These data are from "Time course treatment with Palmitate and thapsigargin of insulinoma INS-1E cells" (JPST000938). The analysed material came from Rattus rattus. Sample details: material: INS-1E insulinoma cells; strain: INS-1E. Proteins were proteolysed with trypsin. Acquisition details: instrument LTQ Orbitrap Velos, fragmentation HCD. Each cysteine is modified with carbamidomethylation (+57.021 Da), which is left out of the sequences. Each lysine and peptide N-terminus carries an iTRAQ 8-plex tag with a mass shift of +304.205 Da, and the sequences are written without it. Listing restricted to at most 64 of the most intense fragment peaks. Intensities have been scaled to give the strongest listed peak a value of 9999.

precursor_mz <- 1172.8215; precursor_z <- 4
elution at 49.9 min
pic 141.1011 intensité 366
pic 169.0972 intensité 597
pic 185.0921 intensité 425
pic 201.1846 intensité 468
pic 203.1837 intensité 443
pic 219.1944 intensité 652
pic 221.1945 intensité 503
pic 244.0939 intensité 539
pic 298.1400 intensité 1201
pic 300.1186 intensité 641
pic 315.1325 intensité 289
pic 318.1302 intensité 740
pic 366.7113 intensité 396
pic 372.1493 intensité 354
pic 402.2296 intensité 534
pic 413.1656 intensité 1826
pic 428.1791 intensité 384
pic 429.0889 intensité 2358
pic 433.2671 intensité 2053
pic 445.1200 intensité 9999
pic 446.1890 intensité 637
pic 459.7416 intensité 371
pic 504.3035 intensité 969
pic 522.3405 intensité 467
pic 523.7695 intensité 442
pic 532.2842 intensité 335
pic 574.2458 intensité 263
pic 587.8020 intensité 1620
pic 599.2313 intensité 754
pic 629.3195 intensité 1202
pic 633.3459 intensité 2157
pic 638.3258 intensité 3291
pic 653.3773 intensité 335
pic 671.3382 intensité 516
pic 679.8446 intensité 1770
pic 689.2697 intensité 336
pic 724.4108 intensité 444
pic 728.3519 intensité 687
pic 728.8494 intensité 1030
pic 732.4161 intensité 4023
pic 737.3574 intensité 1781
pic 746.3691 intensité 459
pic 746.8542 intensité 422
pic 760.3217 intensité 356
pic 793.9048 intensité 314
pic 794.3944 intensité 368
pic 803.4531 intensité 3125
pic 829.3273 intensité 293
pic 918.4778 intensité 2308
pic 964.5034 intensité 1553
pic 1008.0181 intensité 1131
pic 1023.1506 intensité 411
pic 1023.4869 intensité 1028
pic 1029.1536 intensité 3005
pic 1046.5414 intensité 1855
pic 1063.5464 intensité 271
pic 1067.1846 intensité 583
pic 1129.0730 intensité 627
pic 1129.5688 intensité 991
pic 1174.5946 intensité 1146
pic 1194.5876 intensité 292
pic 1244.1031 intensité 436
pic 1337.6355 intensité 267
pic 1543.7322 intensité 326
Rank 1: QAEVADQQTTDLPAENGETENQSPASEEEKEAKSD
Conf.: fairly high
Alternatives: none
Mods: only the fixed ones
Formula: C172[13C]21H311N52[15N]3O79
Calculated mass: 4687.2625 Da
Backbone bonds with an ion: 14 of 34
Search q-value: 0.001
From protein: High-mobility group nucleosome binding domain 1 (Hmgn1, Q5U1W8)
Measured neutral mass: 4687.257 Da
Peak identities: 732.42 -> b4; 803.45 -> b5; 918.48 -> b6; 633.35 -> b3; 433.27 -> b1; 1046.54 -> b7; 964.50 -> y12^2; 298.14 -> internal-PAE; 1174.59 -> b8; 1008.02 -> y13^2; 1129.57 -> y15^2+i; 504.30 -> b2; 318.13 -> internal-TTD; 300.12 -> internal-TTD-H2O; 446.19 -> internal-QTTD; 1129.07 -> y15^2; 724.41 -> y4; 1244.10 -> y17^2; 372.15 -> internal-DQQ; 653.38 -> y3; 315.13 -> internal-ADQ; 1063.55 -> y14-NH3^2